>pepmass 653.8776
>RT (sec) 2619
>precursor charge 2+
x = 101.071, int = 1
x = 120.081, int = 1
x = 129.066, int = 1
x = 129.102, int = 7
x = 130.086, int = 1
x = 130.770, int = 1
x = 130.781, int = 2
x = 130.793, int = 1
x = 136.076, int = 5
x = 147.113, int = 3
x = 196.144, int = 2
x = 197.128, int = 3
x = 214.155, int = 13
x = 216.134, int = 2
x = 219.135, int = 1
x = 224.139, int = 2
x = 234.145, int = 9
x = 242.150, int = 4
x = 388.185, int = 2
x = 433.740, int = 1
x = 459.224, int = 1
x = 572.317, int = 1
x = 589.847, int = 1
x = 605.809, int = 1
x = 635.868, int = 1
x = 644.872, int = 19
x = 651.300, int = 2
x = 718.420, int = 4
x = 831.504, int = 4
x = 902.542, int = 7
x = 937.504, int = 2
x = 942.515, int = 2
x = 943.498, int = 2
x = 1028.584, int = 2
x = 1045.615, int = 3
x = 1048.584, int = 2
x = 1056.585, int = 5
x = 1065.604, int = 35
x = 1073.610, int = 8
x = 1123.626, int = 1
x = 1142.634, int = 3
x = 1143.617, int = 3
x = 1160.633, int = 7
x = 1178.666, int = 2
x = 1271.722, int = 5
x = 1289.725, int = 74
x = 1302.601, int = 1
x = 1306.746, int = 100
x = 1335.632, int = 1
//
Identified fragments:
p	1306.746
y9	1065.604
p-H2O^2	644.872
a2	214.155
y2	234.145
b9	1073.610
y8	902.542
b10	1160.633
y1-H2O	129.102
b9-NH3	1056.585
immonium Y	136.076
b2	242.150
y7	831.504
y6	718.420
y1	147.113
a9	1045.615
b10-NH3	1143.617
b10-H2O	1142.634
b8-NH3	943.498
b8-H2O	942.515
b2-H2O	224.139
b3-NH3	388.185
y9-NH3	1048.584
y2-H2O	216.134
y1-NH3	130.086
a1	101.071
y10^2	589.847
b4-NH3	459.224
Proposed peptides:
- QIYAIRQSISK (very high, 99%)
Chemical formula: C58H99N17O17
Theoretical neutral mass: 1305.7405 Da
Mass error: +0.1 ppm
Explained intensity: 70%
Bonds covered: 7 of 10
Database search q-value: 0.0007
From protein: Small ribosomal subunit protein uS9 (RPS16, P62249)

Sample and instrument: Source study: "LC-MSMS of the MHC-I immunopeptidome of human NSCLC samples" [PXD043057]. Sampled organism(s): Homo sapiens. Conditions of this sample: material: lung tumor tissue; clinical group: non-small cell lung carcinoma; extract: MHC class I immunoprecipitation (W6/32), eluted peptides. Was there a digestion step? No, the peptides were measured without protease treatment. Measured on orbitrap.